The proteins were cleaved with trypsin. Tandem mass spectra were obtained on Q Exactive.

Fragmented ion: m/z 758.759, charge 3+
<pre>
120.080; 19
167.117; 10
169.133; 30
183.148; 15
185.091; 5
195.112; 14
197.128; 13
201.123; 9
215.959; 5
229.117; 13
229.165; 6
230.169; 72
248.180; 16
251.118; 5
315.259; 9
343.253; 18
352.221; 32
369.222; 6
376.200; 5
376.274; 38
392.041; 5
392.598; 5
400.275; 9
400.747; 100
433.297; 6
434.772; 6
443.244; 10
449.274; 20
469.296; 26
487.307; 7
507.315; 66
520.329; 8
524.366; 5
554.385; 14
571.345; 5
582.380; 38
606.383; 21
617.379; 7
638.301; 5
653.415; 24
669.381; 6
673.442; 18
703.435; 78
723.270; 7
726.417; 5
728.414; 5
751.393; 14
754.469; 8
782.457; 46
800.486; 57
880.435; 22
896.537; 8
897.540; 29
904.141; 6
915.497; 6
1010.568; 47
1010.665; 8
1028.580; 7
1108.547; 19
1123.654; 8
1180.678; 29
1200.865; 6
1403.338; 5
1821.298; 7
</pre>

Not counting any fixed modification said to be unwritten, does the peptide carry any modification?
Yes. Present: a TMT 6/10/11-plex tag on the N-terminus, phosphorylation on S3 and a TMT 6/10/11-plex tag on K17.

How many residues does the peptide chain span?
17 residues in total.

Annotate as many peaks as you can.
376.27: y1 +K[+229.1629]
507.32: y2 +M
606.38: y3 +V
703.44: y4 +P
352.22: y4++
800.49: y5 +P
400.75: y5++
897.54: y6 +P
449.27: y6++
343.25: b1 +[+229.1629]-L
400.28: b2 +G
751.39: b5 +S[+79.9663]IA
880.44: b6 +E
1108.55: b8 +ID
469.30: b3-H3PO4
582.38: b4-H3PO4
653.42: b5-H3PO4
782.46: b6-H3PO4
1010.57: b8-H3PO4
1123.65: b9-H3PO4
1180.68: b10-H3PO4
315.26: a1
167.12: PP-CO internal
169.13: VP-CO internal
195.11: PP internal
197.13: VP internal
201.12: ID-CO internal
229.12: ID internal
230.17: cleaved tag

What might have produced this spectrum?
1. [+229.1629]-LGS[+79.9663]IAEIDLGVPPPVMK[+229.1629], probability 0.99

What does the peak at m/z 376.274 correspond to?
The annotation at m/z 376.274 is y1, which stands for the last residue (K), charge 1+.

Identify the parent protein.
Serrate RNA effector molecule homolog (SRRT, Q9BXP5), residues 134 to 150.

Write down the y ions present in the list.
y1, y2, y3, y4, y5 and y6.